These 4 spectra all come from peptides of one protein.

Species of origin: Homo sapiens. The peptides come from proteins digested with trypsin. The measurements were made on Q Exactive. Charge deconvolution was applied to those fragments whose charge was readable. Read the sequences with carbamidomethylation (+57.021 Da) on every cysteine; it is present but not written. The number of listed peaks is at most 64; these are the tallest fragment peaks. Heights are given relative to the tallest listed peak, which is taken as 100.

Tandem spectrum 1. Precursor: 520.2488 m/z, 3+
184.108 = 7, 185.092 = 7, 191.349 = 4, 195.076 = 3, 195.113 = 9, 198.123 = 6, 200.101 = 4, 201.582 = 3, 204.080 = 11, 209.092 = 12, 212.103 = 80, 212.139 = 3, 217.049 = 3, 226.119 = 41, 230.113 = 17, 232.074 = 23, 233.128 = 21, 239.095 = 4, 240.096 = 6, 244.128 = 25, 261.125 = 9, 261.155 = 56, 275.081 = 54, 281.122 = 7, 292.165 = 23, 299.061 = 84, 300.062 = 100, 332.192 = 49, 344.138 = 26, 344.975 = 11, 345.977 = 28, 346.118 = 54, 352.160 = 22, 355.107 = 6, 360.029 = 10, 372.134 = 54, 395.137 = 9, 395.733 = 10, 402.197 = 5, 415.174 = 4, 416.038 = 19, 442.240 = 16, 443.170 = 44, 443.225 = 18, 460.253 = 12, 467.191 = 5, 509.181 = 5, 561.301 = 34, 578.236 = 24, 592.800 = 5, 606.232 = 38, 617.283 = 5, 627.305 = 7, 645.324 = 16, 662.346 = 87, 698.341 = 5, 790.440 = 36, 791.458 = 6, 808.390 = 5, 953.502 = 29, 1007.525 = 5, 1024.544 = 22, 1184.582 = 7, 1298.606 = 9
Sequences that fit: {"YPNCAYKTTQANK": "99%"}
Identified fragments: 261.155 y2+; 332.192 y3+; 460.253 y4+; 561.301 y5+; 662.346 y6+; 790.440 y7+; 953.502 y8+; 1024.544 y9+; 1184.582 y10+; 592.800 y10++; 698.341 y12++; 261.125 b2+; 606.232 b5+; 1298.606 b11+; 244.128 y2-NH3+; 442.240 y4-H2O+; 443.225 y4-NH3+; 645.324 y6-NH3+; 1007.525 y9-NH3+; 233.128 a2+; 578.236 a5+; 346.118 internal-NCA; 372.134 internal-PNC; 395.137 internal-CAY; 402.197 internal-TTQA; 443.170 internal-PNCA; 509.181 internal-NCAY

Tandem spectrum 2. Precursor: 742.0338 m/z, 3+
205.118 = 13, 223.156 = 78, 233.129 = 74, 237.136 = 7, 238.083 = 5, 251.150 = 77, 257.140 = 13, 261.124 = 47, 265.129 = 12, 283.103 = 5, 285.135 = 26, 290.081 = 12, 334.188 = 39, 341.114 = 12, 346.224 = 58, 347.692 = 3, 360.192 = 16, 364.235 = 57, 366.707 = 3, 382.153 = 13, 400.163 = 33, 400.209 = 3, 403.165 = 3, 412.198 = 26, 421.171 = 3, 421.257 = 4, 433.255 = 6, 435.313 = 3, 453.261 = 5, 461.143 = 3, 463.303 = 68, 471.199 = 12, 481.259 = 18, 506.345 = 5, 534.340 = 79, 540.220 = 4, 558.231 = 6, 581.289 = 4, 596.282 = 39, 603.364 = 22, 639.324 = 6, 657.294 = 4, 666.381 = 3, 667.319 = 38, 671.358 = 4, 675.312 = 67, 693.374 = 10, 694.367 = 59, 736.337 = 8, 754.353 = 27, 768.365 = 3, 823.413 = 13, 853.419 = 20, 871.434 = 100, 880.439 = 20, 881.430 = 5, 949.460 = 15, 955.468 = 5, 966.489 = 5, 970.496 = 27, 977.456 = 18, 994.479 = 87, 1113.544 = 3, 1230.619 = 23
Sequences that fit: {"HIIVACEGNPYVPVHFDASV": "99%"}
Identified fragments: 205.118 y2+; 675.312 y6+; 871.434 y8+; 970.496 y9+; 1230.619 y11+; 251.150 b2+; 364.235 b3+; 463.303 b4+; 534.340 b5+; 694.367 b6+; 347.692 b6++; 823.413 b7+; 880.439 b8+; 994.479 b9+; 657.294 y6-H2O+; 853.419 y8-H2O+; 346.224 b3-H2O+; 977.456 b9-NH3+; 223.156 a2+; 506.345 a5+; 666.381 a6+; 966.489 a9+; 233.129 internal-PY-CO; 237.136 internal-VH; 257.140 internal-HF-CO; 261.124 internal-PY; 285.135 internal-HF; 290.081 internal-CE; 334.188 internal-PVH; 360.192 internal-PYV; 400.163 internal-HFD; 421.171 internal-FDAS; 433.255 internal-VPVH; 461.143 internal-CEGN; 471.199 internal-HFDA; 481.259 internal-PVHF; 596.282 internal-PVHFD; 667.319 internal-PVHFDA; 693.374 internal-PYVPVH

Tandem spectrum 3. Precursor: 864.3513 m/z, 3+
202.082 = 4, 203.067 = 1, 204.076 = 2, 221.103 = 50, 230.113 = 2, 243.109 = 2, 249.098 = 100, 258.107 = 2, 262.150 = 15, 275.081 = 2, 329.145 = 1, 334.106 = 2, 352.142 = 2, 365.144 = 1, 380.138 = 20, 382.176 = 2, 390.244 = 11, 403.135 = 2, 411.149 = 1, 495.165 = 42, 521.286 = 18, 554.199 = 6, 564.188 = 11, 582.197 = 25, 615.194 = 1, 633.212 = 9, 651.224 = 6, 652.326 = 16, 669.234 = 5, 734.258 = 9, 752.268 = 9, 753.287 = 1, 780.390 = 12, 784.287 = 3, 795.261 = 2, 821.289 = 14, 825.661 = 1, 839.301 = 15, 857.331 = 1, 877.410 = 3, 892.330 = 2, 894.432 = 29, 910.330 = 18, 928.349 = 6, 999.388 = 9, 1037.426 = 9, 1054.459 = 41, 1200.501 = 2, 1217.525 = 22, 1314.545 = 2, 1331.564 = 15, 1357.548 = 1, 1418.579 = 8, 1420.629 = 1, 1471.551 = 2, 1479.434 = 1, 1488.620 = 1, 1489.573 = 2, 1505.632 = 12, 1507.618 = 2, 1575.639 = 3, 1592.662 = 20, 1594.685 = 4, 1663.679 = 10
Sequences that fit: {"(pyro)-QHMDSSTSAASSSNYCNQMMKSR": "99%"}
Identified fragments: 262.150 y2+; 390.244 y3+; 521.286 y4+; 652.326 y5+; 780.390 y6+; 894.432 y7+; 1054.459 y8+; 1217.525 y9+; 1331.564 y10+; 1418.579 y11+; 1505.632 y12+; 1592.662 y13+; 1663.679 y14+; 249.098 b2+; 380.138 b3+; 495.165 b4+; 582.197 b5+; 669.234 b6+; 928.349 b9+; 999.388 b10+; 877.410 y7-NH3+; 1037.426 y8-NH3+; 1200.501 y9-NH3+; 1314.545 y10-NH3+; 1488.620 y12-NH3+; 1575.639 y13-NH3+; 564.188 b5-H2O+; 651.224 b6-H2O+; 752.268 b7-H2O+; 839.301 b8-H2O+; 910.330 b9-H2O+; 221.103 a2+; 352.142 a3+; 554.199 a5+; 202.082 internal-SN; 203.067 internal-DS; 230.113 internal-SAA; 243.109 internal-NQ; 275.081 internal-CN; 334.106 internal-MDS; 365.144 internal-SNY

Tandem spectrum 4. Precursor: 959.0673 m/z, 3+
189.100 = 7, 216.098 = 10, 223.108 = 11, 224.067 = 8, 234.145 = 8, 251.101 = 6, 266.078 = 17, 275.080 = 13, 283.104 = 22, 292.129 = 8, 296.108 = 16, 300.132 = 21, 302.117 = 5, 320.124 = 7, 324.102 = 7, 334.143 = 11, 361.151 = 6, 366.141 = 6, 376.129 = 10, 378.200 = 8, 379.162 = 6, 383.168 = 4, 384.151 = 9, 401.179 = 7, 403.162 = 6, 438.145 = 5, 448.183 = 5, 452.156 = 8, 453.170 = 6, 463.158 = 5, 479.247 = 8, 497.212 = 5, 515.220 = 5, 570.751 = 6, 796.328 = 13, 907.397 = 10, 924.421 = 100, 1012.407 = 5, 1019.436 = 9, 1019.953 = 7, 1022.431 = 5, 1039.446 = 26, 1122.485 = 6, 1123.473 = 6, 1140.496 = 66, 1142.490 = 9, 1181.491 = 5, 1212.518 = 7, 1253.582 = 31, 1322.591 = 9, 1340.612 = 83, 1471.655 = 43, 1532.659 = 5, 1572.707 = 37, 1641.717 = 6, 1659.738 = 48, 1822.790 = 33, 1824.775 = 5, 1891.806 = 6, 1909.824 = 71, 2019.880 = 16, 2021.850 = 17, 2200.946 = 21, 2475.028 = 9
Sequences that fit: {"NGQTNCYQSYSTMSITDCRETGSSK": "99%"}
Identified fragments: 234.145 y2+; 378.200 y4+; 479.247 y5+; 924.421 y8+; 1039.446 y9+; 1140.496 y10+; 570.751 y10++; 1253.582 y11+; 1340.612 y12+; 1471.655 y13+; 1572.707 y14+; 1659.738 y15+; 1822.790 y16+; 1909.824 y17+; 1019.436 y18++; 2200.946 y19+; 2475.028 y21+; 300.132 b3+; 401.179 b4+; 515.220 b5+; 907.397 y8-NH3+; 1022.431 y9-NH3+; 1122.485 y10-H2O+; 1123.473 y10-NH3+; 1322.591 y12-H2O+; 1641.717 y15-H2O+; 1891.806 y17-H2O+; 2019.880 y18-H2O+; 283.104 b3-NH3+; 383.168 b4-H2O+; 384.151 b4-NH3+; 497.212 b5-H2O+; 216.098 internal-TN; 223.108 internal-SY-CO; 251.101 internal-SY; 275.080 internal-NC; 292.129 internal-YQ; 296.108 internal-CY-CO; 324.102 internal-CY; 361.151 internal-YQS-H2O; 376.129 internal-TNC; 379.162 internal-YQS; 438.145 internal-NCY

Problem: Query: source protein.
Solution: Ribonuclease pancreatic (RNASE1, P61823, Bos taurus).

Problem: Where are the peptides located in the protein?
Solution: QHMDSSTSAASSSNYCNQMMKSR (37-59), NGQTNCYQSYSTMSITDCRETGSSK (93-117), YPNCAYKTTQANK (118-130), HIIVACEGNPYVPVHFDASV (131-150).

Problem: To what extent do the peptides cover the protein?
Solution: In residues: 81 of 150, or 54%.